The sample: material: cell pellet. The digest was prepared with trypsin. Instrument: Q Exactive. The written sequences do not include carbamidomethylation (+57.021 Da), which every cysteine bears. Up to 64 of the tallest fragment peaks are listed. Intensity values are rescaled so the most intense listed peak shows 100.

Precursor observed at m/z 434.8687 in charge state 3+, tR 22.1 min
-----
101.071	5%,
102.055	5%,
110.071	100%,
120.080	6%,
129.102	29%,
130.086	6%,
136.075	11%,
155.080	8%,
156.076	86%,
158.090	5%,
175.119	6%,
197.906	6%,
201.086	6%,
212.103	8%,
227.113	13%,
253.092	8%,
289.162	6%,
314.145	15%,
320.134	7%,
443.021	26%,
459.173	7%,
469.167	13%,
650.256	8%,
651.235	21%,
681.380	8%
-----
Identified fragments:
b4	459.17
y1	175.12
y2	289.16
b2	201.09
y1-NH3	158.09
imm(Q)	101.07
imm(E)	102.06
Peptide call: AEEEQAVQENR
Estimated confidence: 0.90
Elemental formula: C51H83N17O23
Calculated monoisotopic mass: 1301.5848 Da
Error: -0.4 ppm
Precursor neutral mass: 1301.584 Da
Order taken from the database: A1-E2, Q5-E9